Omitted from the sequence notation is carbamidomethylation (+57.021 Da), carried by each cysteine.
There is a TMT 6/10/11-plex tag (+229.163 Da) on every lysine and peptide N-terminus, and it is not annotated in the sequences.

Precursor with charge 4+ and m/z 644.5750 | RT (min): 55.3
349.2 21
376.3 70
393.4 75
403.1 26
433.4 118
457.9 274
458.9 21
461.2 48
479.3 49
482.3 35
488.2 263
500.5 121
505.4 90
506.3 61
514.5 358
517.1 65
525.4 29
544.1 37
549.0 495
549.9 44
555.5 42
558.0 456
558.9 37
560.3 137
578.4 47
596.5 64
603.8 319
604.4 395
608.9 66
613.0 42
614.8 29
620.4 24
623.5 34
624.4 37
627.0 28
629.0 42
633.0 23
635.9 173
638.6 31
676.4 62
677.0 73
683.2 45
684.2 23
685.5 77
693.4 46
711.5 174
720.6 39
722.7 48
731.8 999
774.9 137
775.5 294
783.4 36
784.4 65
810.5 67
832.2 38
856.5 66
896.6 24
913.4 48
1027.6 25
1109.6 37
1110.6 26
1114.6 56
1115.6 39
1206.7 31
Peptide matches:
1. AHSLM[Oxidation]ELSPSAPPGGSPHLDSSR: very high
Modifications: oxidation on M5
Chemical formula: C106[13C]4H176N31[15N]O37S
Theoretical neutral mass: 2574.2699 Da
Mass error: +0.4 ppm
Share of listed intensity explained: 49%
Bond coverage: 7 of 22
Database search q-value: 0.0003
From protein: Stromal interaction molecule 1 (STIM1, Q13586)
Location: 593-615
Neutral mass: 2574.271 Da
Stretches of unproven order: A1-S3, L4-E6, P9-A11, P13-D20, S21-R23
Matched peaks: y3 = 349.2, y11 = 1109.6, y12 = 1206.7, y12^2+ = 603.8, y15^2+ = 731.8, y15^3+ = 488.2, y16^2+ = 774.9, b3 = 525.4, b6^2+ = 457.9, b7 = 1027.6, b7^2+ = 514.5, b8 = 1114.6, b8^2+ = 558.0, b11^2+ = 685.5, y5-NH3 = 560.3, b4-H2O = 620.4, b7-H2O^2+ = 505.4, y11 13C = 1110.6, b8 13C = 1115.6

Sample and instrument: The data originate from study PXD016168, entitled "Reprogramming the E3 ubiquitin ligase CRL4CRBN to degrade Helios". The sample analysed here came from Homo sapiens. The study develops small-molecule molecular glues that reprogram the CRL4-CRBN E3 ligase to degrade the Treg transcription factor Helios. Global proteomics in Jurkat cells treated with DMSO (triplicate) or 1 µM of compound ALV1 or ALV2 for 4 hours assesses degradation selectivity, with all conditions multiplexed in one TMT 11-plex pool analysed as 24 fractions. The sample: run type: fraction series; strain: Jurkat; material: cells; health: T-cell acute lymphoblastic leukemia cell line; time: 4 hours; tmt channels: vehicle (DMSO) x3, ALV1 1 µM, ALV2 1 µM; fraction: 13. The sample was digested using trypsin. Instrument: Orbitrap Fusion Lumos (fragmentation by CID). Fragments were measured at unit resolution, so match them within 0.5 m/z.